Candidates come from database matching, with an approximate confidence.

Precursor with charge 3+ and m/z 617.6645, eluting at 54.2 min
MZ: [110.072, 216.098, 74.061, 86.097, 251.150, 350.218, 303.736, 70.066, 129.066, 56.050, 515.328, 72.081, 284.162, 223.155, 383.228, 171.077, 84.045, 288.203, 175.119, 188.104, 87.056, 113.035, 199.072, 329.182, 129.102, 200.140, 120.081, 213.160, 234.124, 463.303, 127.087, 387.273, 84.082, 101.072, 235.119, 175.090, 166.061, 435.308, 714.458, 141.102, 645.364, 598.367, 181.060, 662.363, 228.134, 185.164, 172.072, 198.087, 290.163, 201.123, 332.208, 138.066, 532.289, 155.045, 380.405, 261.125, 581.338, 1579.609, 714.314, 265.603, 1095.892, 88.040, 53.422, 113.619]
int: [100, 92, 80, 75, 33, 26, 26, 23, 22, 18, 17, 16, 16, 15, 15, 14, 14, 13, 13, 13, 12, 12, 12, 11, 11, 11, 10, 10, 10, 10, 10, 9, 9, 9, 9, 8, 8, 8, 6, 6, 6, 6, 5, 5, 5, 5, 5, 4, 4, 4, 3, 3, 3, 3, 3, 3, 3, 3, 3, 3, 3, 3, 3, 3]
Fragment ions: 175.119 (y(1)+); 288.203 (y(2)+); 387.273 (y(3)+); 515.328 (y(4)+); 662.363 (y(5)+); 216.098 (b(2)+); 329.182 (b(3)+); 598.367 (y(5)-CH4SO+); 198.087 (b(2)-H2O+); 199.072 (b(2)-NH3+); 74.061 (a(1)+); 188.104 (a(2)+); 185.164 (internal-IV-CO); 200.140 (internal-NI-CO); 213.160 (internal-IV); 223.155 (internal-LH-CO); 228.134 (internal-NI); 235.119 (internal-HP); 251.150 (internal-LH); 261.125 (internal-LM[+15.9949]); 350.218 (internal-VLH); 463.303 (internal-IVLH); 70.066 (Imm-P); 72.081 (Imm-V); 84.045 (Imm-Q-NH3); 86.097 (Imm-L/I); 87.056 (Imm-N); 88.040 (Imm-D); 101.072 (Imm-Q); 110.072 (Imm-H)
Interpretation: TNIVLHPADDLM[+15.9949]QVLR
Est. probability: 90%
PTMs: oxidation on M12 | Calculated monoisotopic mass: 1849.9720 Da | Precursor error: -0.2 ppm | Backbone bonds with an ion: 7 of 15 | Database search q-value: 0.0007 | Source protein: Sugar specific permease (FTRO_0013520, A0A3F3GXD2) | Neutral mass: 1849.972 Da

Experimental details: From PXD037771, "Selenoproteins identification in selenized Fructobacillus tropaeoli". Species of origin: Fructobacillus tropaeoli. Sample details: strain: CRL 2034; material: cell-free extract; medium: MRSf; time: 24 h growth; extract: size-exclusion chromatography selenium peak fraction, trypsin digest. Proteins were cut into peptides with trypsin. The instrument in this experiment was Q Exactive HF; ions were fragmented by HCD.